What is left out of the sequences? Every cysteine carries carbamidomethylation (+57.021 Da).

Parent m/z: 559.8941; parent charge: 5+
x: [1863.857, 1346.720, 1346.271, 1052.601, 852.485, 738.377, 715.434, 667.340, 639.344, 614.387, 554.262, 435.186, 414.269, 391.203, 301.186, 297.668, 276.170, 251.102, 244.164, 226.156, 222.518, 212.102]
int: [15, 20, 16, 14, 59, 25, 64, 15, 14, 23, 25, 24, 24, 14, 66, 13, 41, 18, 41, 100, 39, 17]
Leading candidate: FKDYIAMPKPNM[+15.9949]YQSLHTTVIGPK
Chance of being right: 60%
Close rivals: FKDYIAM[+15.9949]PKPNMYQSLHTTVIGPK (40%)
Localization is not certain.
From protein: GTP pyrophosphokinase (relA, O54408)
Location: 296-319
Species: Bacillus subtilis
Neutral mass: 2794.434 Da
Fragment ions under the best match:
212.102 internal-PN
244.164 y2+
276.170 b2+
301.186 y3+
391.203 b3+
414.269 y4+
554.262 b4+
614.387 y6+
639.344 a5+
667.340 b5+
715.434 y7+
738.377 b6+
852.485 y8+
1052.601 y10+

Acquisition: The sample analysed here came from Bacillus subtilis subsp. subtilis str. 168. Experimental condition: strain: 168; material: affinity pull-down eluate; extract: SDS-PAGE gel band, in-gel trypsin digest. Protein cleavage by trypsin. These are HCD spectra.